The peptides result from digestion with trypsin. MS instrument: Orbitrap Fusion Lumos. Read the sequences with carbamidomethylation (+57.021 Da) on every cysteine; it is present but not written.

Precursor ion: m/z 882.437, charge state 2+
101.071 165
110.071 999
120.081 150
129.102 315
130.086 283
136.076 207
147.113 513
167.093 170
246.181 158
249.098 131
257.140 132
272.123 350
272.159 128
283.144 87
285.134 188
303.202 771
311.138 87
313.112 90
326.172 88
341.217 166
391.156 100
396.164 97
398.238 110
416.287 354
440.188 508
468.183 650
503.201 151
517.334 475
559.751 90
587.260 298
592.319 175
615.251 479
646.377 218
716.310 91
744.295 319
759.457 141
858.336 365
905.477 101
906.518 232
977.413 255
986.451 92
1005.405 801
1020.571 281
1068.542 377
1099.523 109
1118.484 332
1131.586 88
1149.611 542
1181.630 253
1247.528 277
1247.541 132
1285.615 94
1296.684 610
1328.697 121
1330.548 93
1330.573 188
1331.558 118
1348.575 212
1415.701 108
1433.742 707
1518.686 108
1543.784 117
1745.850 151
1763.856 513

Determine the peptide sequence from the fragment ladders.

Precursor record: m/z 882.437 | charge 2+ | neutral mass 1762.859 Da.

With water plus a proton (19.018) as the starting point, the y ladder from the C-terminus reads:
y1 147.113: +128.095 = K
y2 246.181: +99.068 = V
y3 303.202: +57.021 = G
y4 416.287: +113.085 = L/I
y5 517.334: +101.047 = T
y6 646.377: +129.043 = E
y7 759.457: +113.080 = L/I
y9 1020.571: +261.114 = possibly F + N (order not shown)
y10 1149.611: +129.040 = E
y11 1296.684: +147.073 = F
y12 1433.742: +137.058 = H
From the last y ion up to MH+: 330.12 = residues left unassigned

b-ion ladder, read starting at the N-terminus, from a single proton (1.007):
b(n) 468.183: +467.176 = residues left unassigned
b(n) 615.251: +147.068 = F
b(n) 744.295: +129.044 = E
b(n) 858.336: +114.041 = N
b(n) 1005.405: +147.069 = F
b(n) 1118.484: +113.079 = L/I
b(n) 1247.528: +129.044 = E
b(n) 1348.575: +101.047 = T
b(n) 1518.686: +170.111 = possibly A + V, or G + L/I (order not shown)
Subtract the last b ion from the whole peptide (MH+, less water): 227.17 = possibly K + V (order not shown)

From these steps alone: {330.12}HFENFLETLGVK. Mass does not tell L from I, so L stands for either.

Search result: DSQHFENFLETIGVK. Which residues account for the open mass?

Gap 330.12 -> DSQ (330.118)
The whole peptide comes to 1762.853 Da, against 1762.859 measured.

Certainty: high
Assignments: [(147.113, "y1"), (246.181, "y2"), (303.202, "y3"), (416.287, "y4"), (517.334, "y5"), (646.377, "y6"), (759.457, "y7"), (1020.571, "y9"), (1149.611, "y10"), (1296.684, "y11"), (1433.742, "y12"), (468.183, "b4"), (615.251, "b5"), (744.295, "b6"), (858.336, "b7"), (1005.405, "b8"), (503.201, "b8^2"), (1118.484, "b9"), (559.751, "b9^2"), (1247.528, "b10"), (1348.575, "b11"), (1518.686, "b13"), (129.102, "y1-18"), (130.086, "y1-17"), (1543.784, "y13-18"), (313.112, "b3-18"), (1330.573, "b11-18"), (1331.558, "b11-17"), (440.188, "a4"), (587.260, "a5"), (977.413, "a8"), (1763.856, "prec"), (257.140, "internal-HF-28"), (272.159, "internal-TIG"), (285.134, "internal-HF"), (101.071, "imm(Q)"), (110.071, "imm(H)"), (120.081, "imm(F)")]